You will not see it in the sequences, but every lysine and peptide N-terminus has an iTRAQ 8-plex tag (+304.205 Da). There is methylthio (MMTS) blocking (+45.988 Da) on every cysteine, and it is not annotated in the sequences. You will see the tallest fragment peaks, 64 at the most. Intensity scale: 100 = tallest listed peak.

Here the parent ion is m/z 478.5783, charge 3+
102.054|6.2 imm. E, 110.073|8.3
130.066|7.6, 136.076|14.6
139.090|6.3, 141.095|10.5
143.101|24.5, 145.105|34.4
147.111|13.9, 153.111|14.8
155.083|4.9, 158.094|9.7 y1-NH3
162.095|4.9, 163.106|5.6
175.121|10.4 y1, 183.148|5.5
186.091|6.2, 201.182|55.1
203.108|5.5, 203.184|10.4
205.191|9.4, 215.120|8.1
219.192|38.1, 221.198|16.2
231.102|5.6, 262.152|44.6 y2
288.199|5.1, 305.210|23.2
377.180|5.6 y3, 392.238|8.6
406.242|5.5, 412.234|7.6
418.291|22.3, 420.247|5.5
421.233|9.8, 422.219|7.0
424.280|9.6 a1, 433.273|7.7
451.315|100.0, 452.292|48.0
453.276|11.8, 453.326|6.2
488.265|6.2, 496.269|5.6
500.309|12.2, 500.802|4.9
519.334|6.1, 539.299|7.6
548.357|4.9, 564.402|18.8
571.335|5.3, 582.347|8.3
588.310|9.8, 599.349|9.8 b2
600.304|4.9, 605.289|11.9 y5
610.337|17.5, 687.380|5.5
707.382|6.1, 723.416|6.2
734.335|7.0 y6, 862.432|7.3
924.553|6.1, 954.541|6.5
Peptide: FFTEEVDSR
Match probability: 90%
Theoretical neutral mass: 1432.7141 Da
Error: -0.7 ppm
Matched intensity: 14%
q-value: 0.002

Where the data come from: Organism: Homo sapiens. Sample conditions: strain: Calu-3; material: cells. Digestion protease: trypsin. The peptides were measured on TripleTOF 5600.